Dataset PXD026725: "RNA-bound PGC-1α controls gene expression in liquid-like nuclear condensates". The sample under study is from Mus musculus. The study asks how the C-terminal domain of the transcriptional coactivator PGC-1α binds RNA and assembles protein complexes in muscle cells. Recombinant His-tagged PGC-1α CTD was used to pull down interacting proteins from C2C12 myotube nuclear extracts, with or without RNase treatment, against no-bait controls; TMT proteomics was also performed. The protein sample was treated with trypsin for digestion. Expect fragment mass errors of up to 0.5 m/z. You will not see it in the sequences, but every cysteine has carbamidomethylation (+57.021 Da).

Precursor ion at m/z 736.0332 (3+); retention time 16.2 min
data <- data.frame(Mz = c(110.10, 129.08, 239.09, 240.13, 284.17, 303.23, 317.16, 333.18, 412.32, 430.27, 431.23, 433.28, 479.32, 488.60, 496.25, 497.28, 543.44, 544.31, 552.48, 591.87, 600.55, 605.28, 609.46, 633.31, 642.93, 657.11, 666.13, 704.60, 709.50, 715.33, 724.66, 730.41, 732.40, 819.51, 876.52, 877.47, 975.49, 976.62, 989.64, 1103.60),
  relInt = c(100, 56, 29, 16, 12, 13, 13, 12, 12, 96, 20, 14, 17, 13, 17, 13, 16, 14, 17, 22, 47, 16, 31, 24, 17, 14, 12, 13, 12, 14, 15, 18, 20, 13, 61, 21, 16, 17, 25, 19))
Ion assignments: 333.18: y3, 430.27: y4, 819.51: y8, 876.52: y9, 989.64: y10, 239.09: b2, 496.25: b4, 633.31: b5, 317.16: b5++, 975.49: b8, 488.60: b8++, 609.46: b10++, 666.13: b11++, 129.08: y1-H2O, 412.32: y4-H2O, 600.55: b10-H2O++, 605.28: a5, 479.32: b4-NH3 or b8-H2O++, 543.44: y11-H2O++ or b9-H2O++, 552.48: y11++ or b9++, 657.11: b11-H2O++ or y18+++, 715.33: b6-NH3 or y7-NH3, 732.40: y7 or b6, 1103.60: b9 or y11, 730.41: prec-H2O+++, 110.10: imm. H, 431.23: y4 M+1, 877.47: y9 M+1
Match: HTQEHVNEKNIGSSSKPGEK [99%]
Calculated monoisotopic mass: 2205.0774 Da | Share of listed intensity explained: 81% | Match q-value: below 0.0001 | Protein's organism: Mus musculus | Residues whose order the peaks leave open: H1-T2, Q3-E4, V6-E8, K9-N10, S13-K16, G18-K20